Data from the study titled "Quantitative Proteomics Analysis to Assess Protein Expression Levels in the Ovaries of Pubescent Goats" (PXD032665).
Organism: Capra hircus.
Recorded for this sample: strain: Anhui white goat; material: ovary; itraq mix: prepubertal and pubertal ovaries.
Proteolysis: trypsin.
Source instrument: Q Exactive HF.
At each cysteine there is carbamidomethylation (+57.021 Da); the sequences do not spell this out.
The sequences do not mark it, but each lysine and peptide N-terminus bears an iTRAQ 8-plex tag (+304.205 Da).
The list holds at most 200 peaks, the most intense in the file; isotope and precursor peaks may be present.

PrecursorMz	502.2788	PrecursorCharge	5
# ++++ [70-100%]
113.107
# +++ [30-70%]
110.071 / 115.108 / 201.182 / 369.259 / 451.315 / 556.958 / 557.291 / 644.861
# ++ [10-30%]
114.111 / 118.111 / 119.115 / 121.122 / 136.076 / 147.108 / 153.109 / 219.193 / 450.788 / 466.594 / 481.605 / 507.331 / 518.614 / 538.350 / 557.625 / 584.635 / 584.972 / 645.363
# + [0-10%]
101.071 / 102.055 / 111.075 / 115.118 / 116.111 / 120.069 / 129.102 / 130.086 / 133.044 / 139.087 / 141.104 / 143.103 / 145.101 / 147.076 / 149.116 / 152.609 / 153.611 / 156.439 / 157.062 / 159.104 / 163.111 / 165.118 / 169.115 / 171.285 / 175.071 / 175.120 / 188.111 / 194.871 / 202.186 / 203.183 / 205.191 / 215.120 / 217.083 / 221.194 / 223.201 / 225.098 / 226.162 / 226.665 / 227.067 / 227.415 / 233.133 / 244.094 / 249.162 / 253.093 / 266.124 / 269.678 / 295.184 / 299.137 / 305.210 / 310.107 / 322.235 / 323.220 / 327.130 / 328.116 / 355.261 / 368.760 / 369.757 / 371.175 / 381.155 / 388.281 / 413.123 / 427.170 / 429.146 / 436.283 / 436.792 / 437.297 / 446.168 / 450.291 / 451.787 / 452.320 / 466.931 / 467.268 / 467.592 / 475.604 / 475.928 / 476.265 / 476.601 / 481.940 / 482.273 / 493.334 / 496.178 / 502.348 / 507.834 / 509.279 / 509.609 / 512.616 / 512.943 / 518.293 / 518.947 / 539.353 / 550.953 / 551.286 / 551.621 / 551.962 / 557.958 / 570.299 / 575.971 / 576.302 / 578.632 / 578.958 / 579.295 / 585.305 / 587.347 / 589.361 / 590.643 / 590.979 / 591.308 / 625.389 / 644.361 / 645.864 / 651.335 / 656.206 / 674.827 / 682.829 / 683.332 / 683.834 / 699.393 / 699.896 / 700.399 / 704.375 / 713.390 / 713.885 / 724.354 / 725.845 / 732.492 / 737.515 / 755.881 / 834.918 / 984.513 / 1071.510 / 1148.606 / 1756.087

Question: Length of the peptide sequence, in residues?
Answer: The peptide has 13 residues.

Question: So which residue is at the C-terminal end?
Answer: The residue is lysine (K).

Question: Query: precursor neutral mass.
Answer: Mass (neutral) 2506.358 Da, computed as (m/z − 1.00728) × 5.

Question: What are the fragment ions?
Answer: 451.315 -> y1, 226.162 -> y1²⁺, 538.350 -> y2, 269.678 -> y2²⁺, 737.515 -> b1, 369.259 -> b1²⁺, 450.788 -> b2²⁺, 507.331 -> b3²⁺, 587.347 -> b4²⁺, 644.861 -> b5²⁺, 713.390 -> b6²⁺, 475.928 -> b6³⁺, 518.614 -> b7³⁺, 556.958 -> b8³⁺, 590.643 -> b9³⁺, 147.076 -> int SS-CO, 157.062 -> int SS-H2O, 175.071 -> int SS, 217.083 -> int DT, 225.098 -> int DH-CO, 244.094 -> int QD, 253.093 -> int DH, 266.124 -> int HQ, 413.123 -> int CDH, 496.178 -> int DHQD, 101.071 -> Q immonium, 110.071 -> H immonium, 133.044 -> C(cam) immonium, 136.076 -> Y immonium, 305.210 -> cleaved tag, 113.107 -> reporter ion, 114.111 -> reporter ion, 115.108 -> reporter ion, 115.118 -> reporter ion, 116.111 -> reporter ion, 118.111 -> reporter ion, 119.115 -> reporter ion, 121.122 -> reporter ion, 111.075 -> H immonium 13C, 369.757 -> b1²⁺ 13C, 452.320 -> y1 13C, 476.265 -> b6³⁺ 13C, 476.601 -> b6³⁺ 13C2, 507.834 -> b3²⁺ 13C, 518.947 -> b7³⁺ 13C, 539.353 -> y2 13C, 557.291 -> b8³⁺ 13C, 557.625 -> b8³⁺ 13C2, 557.958 -> b8³⁺ 13C3, 590.979 -> b9³⁺ 13C, 591.308 -> b9³⁺ 13C2, 645.363 -> b5²⁺ 13C, 645.864 -> b5²⁺ 13C2, 713.885 -> b6²⁺ 13C

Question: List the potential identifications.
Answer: KYICDHQDTLSSK - very strong

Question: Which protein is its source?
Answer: Albumin (B3VHM9), residues 261 to 273; the same sequence is also encoded elsewhere (other genes: 1).

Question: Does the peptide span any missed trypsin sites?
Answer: The missed-cleavage count is 1, with no cut after K1.